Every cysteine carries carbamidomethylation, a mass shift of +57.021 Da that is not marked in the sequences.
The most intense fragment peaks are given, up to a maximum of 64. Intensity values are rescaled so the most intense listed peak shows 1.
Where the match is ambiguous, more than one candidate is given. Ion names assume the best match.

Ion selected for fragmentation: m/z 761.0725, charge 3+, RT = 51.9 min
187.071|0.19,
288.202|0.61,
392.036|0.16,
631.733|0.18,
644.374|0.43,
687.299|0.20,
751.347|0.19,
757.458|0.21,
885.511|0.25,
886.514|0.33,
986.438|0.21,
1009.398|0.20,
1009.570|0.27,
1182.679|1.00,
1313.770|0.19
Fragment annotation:
- 1182.679: y11
- 288.202: y2
- 644.374: y6
- 885.511: y8
- 757.458: y7
- 986.438: b10
- 687.299: b7
- 187.071: internal EG
First choice: QAEGETALGELPSLQLGLADLR [90%]
Modifications: none | Formula: C98H165N27O35 | Precursor mass error: -0.2 ppm | Bonds covered: 7 of 21 | Protein: Nucleoporin NIC96 (NIC96, G0S024) | Precursor neutral mass: 2280.196 Da

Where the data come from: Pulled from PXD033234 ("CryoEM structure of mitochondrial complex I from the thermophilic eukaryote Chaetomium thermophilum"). The analysed material came from Thermochaetoides thermophila. The sample: material: purified mitochondrial complex I. Proteins were proteolysed with trypsin. Recorded with HCD fragmentation (instrument: Orbitrap Fusion Lumos).